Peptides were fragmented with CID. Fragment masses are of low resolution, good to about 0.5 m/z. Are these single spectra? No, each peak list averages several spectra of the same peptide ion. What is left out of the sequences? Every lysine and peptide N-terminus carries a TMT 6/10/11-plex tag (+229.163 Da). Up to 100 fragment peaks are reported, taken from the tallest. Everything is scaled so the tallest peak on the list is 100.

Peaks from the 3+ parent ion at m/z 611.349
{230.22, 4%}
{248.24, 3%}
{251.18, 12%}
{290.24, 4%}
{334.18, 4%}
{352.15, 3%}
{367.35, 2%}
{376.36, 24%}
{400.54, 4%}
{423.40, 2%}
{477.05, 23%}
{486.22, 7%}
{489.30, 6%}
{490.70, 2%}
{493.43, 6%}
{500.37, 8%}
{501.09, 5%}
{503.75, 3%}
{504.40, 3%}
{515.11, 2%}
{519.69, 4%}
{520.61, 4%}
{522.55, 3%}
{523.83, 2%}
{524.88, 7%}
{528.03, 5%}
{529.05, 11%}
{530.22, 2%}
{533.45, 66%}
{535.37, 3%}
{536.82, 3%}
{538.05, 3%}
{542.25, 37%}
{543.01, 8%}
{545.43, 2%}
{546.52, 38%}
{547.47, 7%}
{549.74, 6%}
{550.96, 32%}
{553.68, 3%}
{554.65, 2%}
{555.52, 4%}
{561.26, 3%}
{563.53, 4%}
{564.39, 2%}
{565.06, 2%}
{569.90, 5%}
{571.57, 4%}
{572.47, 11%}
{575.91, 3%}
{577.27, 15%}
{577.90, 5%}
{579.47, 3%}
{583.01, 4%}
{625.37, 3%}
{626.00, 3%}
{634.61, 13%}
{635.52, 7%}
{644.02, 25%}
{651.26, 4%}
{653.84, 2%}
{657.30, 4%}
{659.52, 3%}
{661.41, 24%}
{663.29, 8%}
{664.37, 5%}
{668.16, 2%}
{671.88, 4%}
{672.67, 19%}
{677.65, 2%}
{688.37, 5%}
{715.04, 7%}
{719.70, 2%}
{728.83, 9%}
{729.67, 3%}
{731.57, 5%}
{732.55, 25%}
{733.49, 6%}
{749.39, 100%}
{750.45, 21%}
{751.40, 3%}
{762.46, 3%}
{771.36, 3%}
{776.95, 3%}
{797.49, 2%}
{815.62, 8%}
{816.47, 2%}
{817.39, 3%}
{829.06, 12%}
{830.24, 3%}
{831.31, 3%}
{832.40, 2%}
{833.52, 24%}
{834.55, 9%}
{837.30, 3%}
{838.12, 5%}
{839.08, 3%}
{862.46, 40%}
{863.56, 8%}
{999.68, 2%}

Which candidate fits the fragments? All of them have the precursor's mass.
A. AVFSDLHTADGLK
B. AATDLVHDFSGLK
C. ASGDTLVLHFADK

A, peptide AVFSDLHTADGLK.

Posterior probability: 99%
Fragment annotation: y1 (376.36); y7-H2O^2 (477.05); b7^2 (500.37); y8-H2O^2 (533.45); y8^2 (542.25); y3 (546.52); b8^2 (550.96); b9-H2O^2 (577.27); b4 or y10-H2O^2 (634.61); y4 (661.41); b11-H2O^2 (663.29); b11^2 (672.67); b12^2 (728.83); y5 (732.55); y5 isotope (733.49); b5 (749.39); b5 isotope (750.45); y6 (833.52); y6 isotope (834.55); b6 (862.46); b6 isotope (863.56); b7 (999.68)